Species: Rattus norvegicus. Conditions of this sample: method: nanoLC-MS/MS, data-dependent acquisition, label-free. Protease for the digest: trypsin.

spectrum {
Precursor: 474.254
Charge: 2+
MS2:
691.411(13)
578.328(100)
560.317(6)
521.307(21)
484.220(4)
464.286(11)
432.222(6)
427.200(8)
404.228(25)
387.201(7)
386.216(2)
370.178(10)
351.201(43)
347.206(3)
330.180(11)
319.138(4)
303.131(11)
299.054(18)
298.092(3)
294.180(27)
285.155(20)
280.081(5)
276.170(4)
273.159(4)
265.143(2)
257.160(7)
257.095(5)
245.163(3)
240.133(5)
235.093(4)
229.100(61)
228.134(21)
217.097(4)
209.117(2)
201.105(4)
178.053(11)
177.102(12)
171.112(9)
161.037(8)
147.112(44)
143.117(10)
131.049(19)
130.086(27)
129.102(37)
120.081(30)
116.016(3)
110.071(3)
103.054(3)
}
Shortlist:
* C[Pyro-carbamidomethyl]LLGGLGFK [favoured, 75%]
Neutral mass: 946.493 Da
Ions assigned:
a(1) 116.016
F immonium 120.081
y(1)-H2O 129.102
y(1)-NH3 130.086
internal LG-CO 143.117
y(1) 147.112
internal LG 171.112
internal LGG 228.134
a(2) 229.100
b(2) 257.095
y(2)-H2O 276.170
internal GGLG 285.155
y(2) 294.180
y(3) 351.201
b(3) 370.178
b(4) 427.200
y(4) 464.286
b(5) 484.220
y(5) 521.307
y(6) 578.328
y(7) 691.411